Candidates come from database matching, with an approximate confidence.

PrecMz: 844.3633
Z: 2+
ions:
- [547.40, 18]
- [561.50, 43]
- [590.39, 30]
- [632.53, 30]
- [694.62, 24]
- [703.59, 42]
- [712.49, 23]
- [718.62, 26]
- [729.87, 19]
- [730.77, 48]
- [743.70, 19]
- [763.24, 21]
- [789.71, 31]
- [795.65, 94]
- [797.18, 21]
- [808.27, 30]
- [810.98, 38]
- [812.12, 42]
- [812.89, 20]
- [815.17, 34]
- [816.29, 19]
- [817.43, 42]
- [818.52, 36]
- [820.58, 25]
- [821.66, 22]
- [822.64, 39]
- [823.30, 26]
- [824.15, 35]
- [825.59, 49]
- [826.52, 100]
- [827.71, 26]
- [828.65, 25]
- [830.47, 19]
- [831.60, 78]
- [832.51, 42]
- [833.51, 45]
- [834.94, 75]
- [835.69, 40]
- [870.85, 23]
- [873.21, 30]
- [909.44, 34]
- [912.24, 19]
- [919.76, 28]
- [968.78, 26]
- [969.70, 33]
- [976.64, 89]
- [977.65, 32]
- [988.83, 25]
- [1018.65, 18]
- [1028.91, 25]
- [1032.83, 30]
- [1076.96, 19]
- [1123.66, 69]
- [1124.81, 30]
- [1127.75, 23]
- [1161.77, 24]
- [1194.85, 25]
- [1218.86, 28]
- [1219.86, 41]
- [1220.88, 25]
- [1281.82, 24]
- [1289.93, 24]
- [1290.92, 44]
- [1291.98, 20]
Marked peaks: [(561.50, "y5"), (632.53, "y6"), (703.59, "y7"), (832.51, "y8"), (976.64, "y10"), (1123.66, "y11"), (1194.85, "y12"), (1281.82, "y13"), (712.49, "b6"), (1127.75, "b11"), (547.40, "b5-H2O"), (977.65, "y10+i"), (1124.81, "y11+i")]
Peptide call: ENYSAFGSEAAGEAER
Probability: 99%
PTMs: none | Matched intensity: 22% | Bond coverage: 8 of 15 | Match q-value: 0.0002 | Neutral mass: 1686.712 Da | Residues whose order the peaks leave open: E1-Y3, G7-S8, G12-R16

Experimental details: Species of origin: Selaginella moellendorffii. Recorded for this sample: run type: fraction series; material: green tissue; extract: native protein extract, size exclusion chromatography; fraction: SEC fraction 12. Digested with trypsin. Instrument: Orbitrap Fusion Lumos. Fragments were measured at unit resolution, so match them within 0.5 m/z.